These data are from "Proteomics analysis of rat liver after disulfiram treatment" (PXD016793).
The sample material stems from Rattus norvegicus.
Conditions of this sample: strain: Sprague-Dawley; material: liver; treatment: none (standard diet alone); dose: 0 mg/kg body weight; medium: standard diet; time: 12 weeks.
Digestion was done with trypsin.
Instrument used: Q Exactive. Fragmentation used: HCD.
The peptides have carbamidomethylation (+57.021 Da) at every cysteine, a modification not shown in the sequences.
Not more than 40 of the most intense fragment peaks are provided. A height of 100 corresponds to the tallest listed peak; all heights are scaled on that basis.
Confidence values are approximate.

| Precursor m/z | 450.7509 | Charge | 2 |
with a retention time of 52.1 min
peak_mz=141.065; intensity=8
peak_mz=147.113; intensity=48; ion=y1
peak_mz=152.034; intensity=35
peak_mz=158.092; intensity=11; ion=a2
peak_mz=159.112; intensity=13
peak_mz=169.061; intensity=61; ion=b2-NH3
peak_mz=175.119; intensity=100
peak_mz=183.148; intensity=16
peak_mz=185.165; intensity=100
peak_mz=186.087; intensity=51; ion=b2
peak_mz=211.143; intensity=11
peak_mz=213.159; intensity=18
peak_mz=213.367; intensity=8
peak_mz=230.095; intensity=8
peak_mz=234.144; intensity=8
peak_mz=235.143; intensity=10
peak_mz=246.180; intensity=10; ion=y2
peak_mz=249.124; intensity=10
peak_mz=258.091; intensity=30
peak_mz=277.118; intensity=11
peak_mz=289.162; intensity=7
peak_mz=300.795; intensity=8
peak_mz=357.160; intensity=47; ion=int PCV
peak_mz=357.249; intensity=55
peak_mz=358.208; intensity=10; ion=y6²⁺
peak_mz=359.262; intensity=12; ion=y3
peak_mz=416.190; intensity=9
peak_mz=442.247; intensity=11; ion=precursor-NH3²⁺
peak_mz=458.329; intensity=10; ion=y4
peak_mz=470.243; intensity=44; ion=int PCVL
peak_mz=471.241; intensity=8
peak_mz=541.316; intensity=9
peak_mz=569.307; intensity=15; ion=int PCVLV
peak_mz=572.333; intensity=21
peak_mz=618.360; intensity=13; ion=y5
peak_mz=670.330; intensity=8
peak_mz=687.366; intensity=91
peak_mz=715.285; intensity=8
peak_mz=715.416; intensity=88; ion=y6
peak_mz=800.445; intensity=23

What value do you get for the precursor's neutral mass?
It comes to 899.487 Da, via (m/z − 1.00728) × 2.

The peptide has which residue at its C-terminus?
K (lysine).

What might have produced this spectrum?
GQPCVLVK
Chance of being right: 0.99
Probable co-eluting peptide: VLDSGAPIK, charge 2, m/z 450.26; its peaks: b2 213.159, y3 357.249, y6 572.333, y7 687.366, y8 800.445